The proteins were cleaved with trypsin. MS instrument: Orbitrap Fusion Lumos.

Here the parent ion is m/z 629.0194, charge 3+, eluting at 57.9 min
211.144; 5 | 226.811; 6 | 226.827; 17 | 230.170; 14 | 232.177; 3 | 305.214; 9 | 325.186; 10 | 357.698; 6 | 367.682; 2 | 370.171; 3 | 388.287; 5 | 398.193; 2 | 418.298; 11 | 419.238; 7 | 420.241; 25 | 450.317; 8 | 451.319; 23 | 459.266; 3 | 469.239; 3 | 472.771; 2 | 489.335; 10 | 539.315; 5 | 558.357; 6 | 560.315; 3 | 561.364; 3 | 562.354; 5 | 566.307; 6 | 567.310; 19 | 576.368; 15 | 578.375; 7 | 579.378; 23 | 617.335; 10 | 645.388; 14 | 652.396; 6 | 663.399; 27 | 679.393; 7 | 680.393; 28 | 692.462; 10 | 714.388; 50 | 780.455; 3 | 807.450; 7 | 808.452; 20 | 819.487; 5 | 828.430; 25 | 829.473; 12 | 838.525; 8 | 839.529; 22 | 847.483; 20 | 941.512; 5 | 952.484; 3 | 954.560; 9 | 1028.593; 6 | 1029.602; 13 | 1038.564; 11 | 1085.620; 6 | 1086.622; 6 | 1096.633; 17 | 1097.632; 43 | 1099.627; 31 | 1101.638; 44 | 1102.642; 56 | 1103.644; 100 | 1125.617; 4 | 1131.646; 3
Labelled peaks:
y4 459.266
y5 +T 560.315
y6 +G 617.335
y7 +P 714.388
y7²⁺ 357.698
y8 +N 828.430
y9 +L 941.512
y10 +P 1038.564
b1 +(+304.21)-L 418.298
b2 +A 489.335
b3 +S 576.368
b4 +S 663.399
b6 +PS 847.483
b3-H2O 558.357
b4-H2O 645.388
b6-H2O 829.473
a6 819.487
internal-PLN 325.186
internal-NPGT 370.171
internal-PGTNV 469.239
whole tag 305.214
Ranked matches: {"(+304.21)-LASSPSPLNPGTNVAR": "99%"}
Mass error: -1.4 ppm
Intensity explained: 29%
Bonds covered: 11 of 15
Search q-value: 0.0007
Specificity: one end was not made by the enzyme
Residues whose order the peaks leave open: P5-S6, N13-R16